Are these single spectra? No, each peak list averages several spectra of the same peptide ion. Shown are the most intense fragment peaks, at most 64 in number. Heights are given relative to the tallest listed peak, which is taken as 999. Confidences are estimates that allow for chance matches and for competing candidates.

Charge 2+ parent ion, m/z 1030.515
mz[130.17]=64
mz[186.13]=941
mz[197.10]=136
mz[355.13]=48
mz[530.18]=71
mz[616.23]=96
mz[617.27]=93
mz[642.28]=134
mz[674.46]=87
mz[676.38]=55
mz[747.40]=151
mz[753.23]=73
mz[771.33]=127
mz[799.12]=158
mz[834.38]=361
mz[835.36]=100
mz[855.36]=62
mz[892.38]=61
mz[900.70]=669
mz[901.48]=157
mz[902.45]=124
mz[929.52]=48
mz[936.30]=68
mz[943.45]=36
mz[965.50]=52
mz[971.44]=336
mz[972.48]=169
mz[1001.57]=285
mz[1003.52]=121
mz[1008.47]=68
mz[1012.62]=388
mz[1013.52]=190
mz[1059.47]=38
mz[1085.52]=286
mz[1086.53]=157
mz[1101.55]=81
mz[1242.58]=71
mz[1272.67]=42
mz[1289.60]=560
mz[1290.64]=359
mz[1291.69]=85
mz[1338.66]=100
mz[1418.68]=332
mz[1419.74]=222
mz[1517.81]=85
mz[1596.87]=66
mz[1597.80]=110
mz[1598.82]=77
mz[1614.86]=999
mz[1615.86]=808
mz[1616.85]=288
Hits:
1) MEGKPVEGFNHSTSSLLAR: 99%
PTMs: none; Molecular formula: C88H142N26O29S; Source protein: Glucose-6-phosphate isomerase, cytosolic (PHI1, P49105)
Annotation: 1614.86 y(15); 1615.86 y(15) isotope; 900.70 y(17)++; 1289.60 y(12); 834.38 y(8); 1290.64 y(12) isotope; 971.44 y(9); 1418.68 y(13); 1085.52 y(10); 1419.74 y(13) isotope; 972.48 y(9) isotope; 799.12 y(15)-H2O++; 1086.53 y(10) isotope; 747.40 y(7); 642.28 b(6); 771.33 b(7); 1597.80 y(15)-NH3; 835.36 y(8) isotope; 1517.81 y(14); 1598.82 y(15)-NH3 isotope; 753.23 b(7)-H2O; 1596.87 y(15)-H2O; 1272.67 y(12)-NH3; 943.45 b(18)++

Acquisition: Species of origin: Zea mays. The method of fragmentation was HCD. Fragment m/z values are accurate only to about 0.5.